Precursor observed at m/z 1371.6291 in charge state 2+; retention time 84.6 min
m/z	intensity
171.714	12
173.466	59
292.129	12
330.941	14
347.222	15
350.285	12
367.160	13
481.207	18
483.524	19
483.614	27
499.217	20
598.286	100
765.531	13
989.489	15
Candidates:
- (pyro)-QATTNVYQVQTGSEYTDTSNHSSLK, weak
Measured neutral mass: 2741.244 Da
Fragment assignments:
171.714	12	unassigned
173.466	59	unassigned
292.129	12	int. YQ
330.941	14	unassigned
347.222	15	y_3
350.285	12	unassigned
367.160	13	b_4-H2O
481.207	18	b_5-H2O
483.524	19	unassigned
483.614	27	unassigned
499.217	20	b_5
598.286	100	b_6
765.531	13	unassigned
989.489	15	unassigned

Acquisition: The biological source of the sample is Homo sapiens. The sample: material: immortalized podocytes, streptavidin pulldown; treatment: BioID bait Rac1; genotype: nucleotide-free mutant. The digestion used trypsin. MS used: Orbitrap Fusion.